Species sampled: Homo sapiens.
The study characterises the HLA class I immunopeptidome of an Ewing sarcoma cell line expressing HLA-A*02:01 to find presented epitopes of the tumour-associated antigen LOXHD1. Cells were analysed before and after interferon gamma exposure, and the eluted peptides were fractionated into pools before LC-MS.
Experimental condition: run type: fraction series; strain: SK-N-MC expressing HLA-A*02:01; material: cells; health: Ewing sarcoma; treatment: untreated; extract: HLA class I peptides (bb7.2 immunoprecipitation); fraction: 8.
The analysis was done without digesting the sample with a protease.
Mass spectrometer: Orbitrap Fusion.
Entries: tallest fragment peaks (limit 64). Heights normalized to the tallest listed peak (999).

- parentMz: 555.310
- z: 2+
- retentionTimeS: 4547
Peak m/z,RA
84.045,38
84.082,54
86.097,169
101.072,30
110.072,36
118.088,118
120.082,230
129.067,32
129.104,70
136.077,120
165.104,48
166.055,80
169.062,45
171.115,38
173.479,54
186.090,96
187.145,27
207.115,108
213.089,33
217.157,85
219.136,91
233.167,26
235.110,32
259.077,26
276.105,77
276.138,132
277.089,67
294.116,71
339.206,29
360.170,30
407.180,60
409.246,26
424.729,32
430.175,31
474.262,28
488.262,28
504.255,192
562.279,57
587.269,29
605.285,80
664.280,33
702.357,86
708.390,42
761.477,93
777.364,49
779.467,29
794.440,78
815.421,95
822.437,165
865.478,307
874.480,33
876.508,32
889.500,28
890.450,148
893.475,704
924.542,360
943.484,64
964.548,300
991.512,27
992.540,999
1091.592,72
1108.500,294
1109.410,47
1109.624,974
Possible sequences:
1) GQYGRLFAVV, 0.99
Formula: C52H80N14O13
Cleavages seen: 6 of 9
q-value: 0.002
Protein: Large ribosomal subunit protein bL21m (MRPL21, Q7Z2W9)
Position in protein: 90-99
Interpreted peaks: 118.09 y_1 | 217.16 y_2 | 761.48 y_7 | 924.54 y_8 | 186.09 b_2 | 562.28 b_5 | 822.44 b_7 | 893.48 b_8 | 992.54 b_9 | 169.06 b_2-NH3 | 488.26 b_9-NH3++ | 794.44 a_7 | 865.48 a_8 | 964.55 a_9 | 1109.62 precursor | 171.12 internal-AV | 84.05 Q-NH3 immonium | 86.10 L/I immonium | 101.07 Q immonium | 120.08 F immonium | 136.08 Y immonium
Probably mixed in: FQMPTPIQM(+15.99), charge 2, m/z 554.76; its peaks: 166.06 y_1 | 276.14 b_2 | 294.12 y_2 | 407.18 b_3 | 504.26 y_4 | 605.29 b_5 | 702.36 y_6 | 815.42 b_7 | 943.48 b_8